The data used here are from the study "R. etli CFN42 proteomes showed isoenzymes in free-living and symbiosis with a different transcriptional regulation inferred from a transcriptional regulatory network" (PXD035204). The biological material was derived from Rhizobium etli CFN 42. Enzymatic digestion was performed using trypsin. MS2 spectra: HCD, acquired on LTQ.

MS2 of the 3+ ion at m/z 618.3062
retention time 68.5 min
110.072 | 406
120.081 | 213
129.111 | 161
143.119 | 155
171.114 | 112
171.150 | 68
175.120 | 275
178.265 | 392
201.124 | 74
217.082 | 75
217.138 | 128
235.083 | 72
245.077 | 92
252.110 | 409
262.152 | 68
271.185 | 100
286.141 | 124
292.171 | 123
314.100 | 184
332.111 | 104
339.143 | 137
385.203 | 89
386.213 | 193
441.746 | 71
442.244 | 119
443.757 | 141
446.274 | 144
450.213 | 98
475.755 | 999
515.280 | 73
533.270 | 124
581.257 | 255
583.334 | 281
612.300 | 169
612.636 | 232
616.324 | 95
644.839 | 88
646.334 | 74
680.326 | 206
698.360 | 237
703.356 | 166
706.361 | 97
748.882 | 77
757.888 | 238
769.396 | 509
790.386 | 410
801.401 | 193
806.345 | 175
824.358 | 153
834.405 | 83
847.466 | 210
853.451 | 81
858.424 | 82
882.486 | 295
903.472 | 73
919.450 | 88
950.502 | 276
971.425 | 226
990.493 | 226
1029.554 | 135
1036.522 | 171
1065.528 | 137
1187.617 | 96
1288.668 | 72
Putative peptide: HNSPETGTFLADHAISR
How sure: high, 99%
Mass error: +5.6 ppm
Share of listed intensity explained: 47%
Bonds covered: 13 of 16
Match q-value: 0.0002
From protein: 3'(2'),5'-bisphosphate nucleotidase CysQ (pssB, Q2K4Z6)
Interpreted peaks:
| m/z | ion |
|---|---|
| 110.072 | imm H |
| 120.081 | imm F |
| 175.120 | y1 |
| 201.124 | internal-IS |
| 235.083 | b2-NH3 |
| 252.110 | b2 |
| 262.152 | y2 |
| 292.171 | y5^2 |
| 339.143 | b3 |
| 385.203 | y7^2 |
| 441.746 | y8^2 |
| 446.274 | y4 |
| 515.280 | y9^2 |
| 583.334 | y5 |
| 612.300 | p-H2O^3 |
| 612.636 | p-NH3^3 |
| 644.839 | y12^2 |
| 698.360 | y6 |
| 748.882 | y14-H2O^2 |
| 757.888 | y14^2 |
| 769.396 | y7 |
| 801.401 | y15^2 |
| 806.345 | b8-H2O |
| 824.358 | b8 |
| 858.424 | y16^2 |
| 882.486 | y8 |
| 971.425 | b9 |
| 1029.554 | y9 |
| 1187.617 | y11 |
| 1288.668 | y12 |